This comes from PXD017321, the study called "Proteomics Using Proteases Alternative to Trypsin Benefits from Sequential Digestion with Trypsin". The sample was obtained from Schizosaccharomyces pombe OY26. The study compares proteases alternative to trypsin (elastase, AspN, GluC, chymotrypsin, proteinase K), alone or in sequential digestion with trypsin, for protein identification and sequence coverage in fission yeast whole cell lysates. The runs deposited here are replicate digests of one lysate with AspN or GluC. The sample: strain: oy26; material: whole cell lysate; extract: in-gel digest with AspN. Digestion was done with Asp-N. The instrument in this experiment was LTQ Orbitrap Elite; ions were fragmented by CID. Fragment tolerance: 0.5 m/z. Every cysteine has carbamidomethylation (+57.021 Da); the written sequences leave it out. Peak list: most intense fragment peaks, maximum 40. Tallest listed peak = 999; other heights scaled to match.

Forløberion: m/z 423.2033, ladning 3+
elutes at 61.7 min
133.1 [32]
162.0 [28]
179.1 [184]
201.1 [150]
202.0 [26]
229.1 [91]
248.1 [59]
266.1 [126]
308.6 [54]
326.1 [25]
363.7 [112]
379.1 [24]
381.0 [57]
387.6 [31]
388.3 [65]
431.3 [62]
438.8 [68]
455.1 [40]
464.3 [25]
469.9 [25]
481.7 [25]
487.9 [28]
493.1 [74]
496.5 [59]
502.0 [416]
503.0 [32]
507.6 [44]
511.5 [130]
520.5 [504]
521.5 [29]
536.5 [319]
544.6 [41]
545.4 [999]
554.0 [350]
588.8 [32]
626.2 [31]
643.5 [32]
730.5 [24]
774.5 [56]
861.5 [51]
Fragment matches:
y1 179.1
y2 266.1
y9(2+) 520.5
b2 229.1
b9(2+) 502.0
b10(2+) 545.4
y2-H2O 248.1
y9-H2O(2+) 511.5
b10-H2O(2+) 536.5
a2 201.1
Assignment: DIMKRGLGMSC
Conf.: near certain, 99%
Lower-ranked matches: none
Formula: C50H90N16O16S3
Theoretical neutral mass: 1266.5883 Da
Intensity explained: 65%
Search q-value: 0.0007
Protein match: 6-phosphogluconate dehydrogenase, decarboxylating (SPBC660.16, P78812)
Protein positions: 206-216
Taxon: Schizosaccharomyces pombe
Precursor neutral mass: 1266.588 Da